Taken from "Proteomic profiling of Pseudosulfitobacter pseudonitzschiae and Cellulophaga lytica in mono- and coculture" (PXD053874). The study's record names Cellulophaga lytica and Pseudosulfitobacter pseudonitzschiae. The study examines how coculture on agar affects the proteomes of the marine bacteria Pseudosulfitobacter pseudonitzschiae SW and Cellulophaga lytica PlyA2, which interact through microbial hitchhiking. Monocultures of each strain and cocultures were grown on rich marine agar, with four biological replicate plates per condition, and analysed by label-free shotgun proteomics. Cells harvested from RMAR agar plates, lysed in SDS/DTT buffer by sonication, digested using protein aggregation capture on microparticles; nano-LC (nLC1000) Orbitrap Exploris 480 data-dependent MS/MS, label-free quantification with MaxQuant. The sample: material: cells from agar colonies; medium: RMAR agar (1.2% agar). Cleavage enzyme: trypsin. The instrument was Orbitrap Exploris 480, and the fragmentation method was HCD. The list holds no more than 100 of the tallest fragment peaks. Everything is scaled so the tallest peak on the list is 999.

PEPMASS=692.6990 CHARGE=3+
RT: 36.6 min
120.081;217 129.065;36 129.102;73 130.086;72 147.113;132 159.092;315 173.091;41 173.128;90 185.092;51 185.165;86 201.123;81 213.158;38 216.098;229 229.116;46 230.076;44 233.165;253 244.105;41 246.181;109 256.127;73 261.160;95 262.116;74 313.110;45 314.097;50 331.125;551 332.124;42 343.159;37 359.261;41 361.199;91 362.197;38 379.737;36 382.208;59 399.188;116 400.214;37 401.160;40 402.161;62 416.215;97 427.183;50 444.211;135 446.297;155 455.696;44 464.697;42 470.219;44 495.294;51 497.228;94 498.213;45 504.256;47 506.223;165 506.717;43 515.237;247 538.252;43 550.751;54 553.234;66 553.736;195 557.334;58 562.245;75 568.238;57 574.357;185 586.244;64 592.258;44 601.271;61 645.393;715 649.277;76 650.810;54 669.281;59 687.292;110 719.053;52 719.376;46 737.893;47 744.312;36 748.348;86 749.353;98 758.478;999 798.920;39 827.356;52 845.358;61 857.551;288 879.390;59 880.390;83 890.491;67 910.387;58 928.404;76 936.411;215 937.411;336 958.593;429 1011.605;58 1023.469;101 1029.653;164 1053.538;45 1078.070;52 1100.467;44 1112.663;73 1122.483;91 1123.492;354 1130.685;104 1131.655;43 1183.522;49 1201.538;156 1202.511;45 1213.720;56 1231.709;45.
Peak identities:
129.065 int(AG)
129.102 y1-18
130.086 y1-17
147.113 y1
173.091 int(TA)
173.128 int(TV-28)
185.165 int(VL-28)
201.123 int(TV)
213.158 int(VL)
216.098 b2
229.116 int(DL)
230.076 int(ND)
246.181 y2
313.110 b3-18
314.097 b3-17
331.125 b3
343.159 int(NDL)
359.261 y3
379.737 y7^2
416.215 a4
427.183 b4-17
444.211 b4
446.297 y4
497.228 b5-18
498.213 b5-17
515.237 b5
557.334 y5-17
574.357 y5
645.393 y6
669.281 b7-18
687.292 b7
744.312 b8
758.478 y7
827.356 b9-18
845.358 b9
857.551 y8
928.404 b10-18
958.593 y9
1011.605 y10-18
1100.467 b12-18
1112.663 y11-18
1130.685 y11
1201.538 b13-18
1202.511 b13-17
1213.720 y12-18
1231.709 y12
Plausible peptides:
1. TNDLAGDGTTTATVLAQSIVK 99%
Theoretical neutral mass: 2075.0746 Da | Precursor mass error: +0.3 ppm | Intensity explained: 56% | Backbone bonds with an ion: 17 of 20 | From protein: Chaperonin GroEL (groEL, F0RCC5) | Location: 80-100 | Precursor neutral mass: 2075.075 Da | Residues whose order the peaks leave open: T1-N2, G6-D7, T11-A12